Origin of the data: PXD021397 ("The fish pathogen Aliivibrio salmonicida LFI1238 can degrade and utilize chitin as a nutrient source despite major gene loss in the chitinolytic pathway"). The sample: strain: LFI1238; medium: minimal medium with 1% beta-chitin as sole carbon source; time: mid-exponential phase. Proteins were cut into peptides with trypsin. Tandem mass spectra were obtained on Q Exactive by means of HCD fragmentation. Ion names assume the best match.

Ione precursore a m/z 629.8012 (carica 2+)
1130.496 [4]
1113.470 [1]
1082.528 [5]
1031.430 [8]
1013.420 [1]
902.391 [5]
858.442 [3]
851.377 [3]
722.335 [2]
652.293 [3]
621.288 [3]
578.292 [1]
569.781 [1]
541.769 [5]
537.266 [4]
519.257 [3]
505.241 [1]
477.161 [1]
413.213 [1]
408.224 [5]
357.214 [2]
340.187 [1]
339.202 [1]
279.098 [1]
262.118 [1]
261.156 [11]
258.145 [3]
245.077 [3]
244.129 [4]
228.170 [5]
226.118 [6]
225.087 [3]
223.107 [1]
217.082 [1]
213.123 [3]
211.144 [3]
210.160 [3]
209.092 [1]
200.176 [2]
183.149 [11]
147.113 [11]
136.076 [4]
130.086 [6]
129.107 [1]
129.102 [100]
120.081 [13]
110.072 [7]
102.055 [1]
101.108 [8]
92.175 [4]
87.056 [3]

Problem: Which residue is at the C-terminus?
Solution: The residue is lysine (K).

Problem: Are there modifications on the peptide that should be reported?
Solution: None.

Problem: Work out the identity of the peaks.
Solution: y1 +K = 147.11, y2 +N = 261.16, y3 +F = 408.22, y4 +E = 537.27, y5 +D = 652.29, y7 +SY = 902.39, y8 +E = 1031.43, y9 +V = 1130.50, b2 +KV = 228.17, b3 +E = 357.21, b6 +SYD = 722.34, b7 +E = 851.38, y1-H2O = 129.10, y1-NH3 = 130.09, y2-NH3 = 244.13, y4-H2O = 519.26, y8-H2O = 1013.42, y9-NH3 = 1113.47, b2-H2O = 210.16, b2-NH3 = 211.14, b3-H2O = 339.20, b3-NH3 = 340.19, a1 = 101.11, a2 = 200.18, precursor-NH3++ = 621.29, int(ES) = 217.08, int(DE) = 245.08, int(FN) = 262.12, int(YD) = 279.10, imm(N) = 87.06, imm(E) = 102.06, imm(F) = 120.08, imm(Y) = 136.08

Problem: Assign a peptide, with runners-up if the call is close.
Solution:
1. KVESYDEFNK [0.99]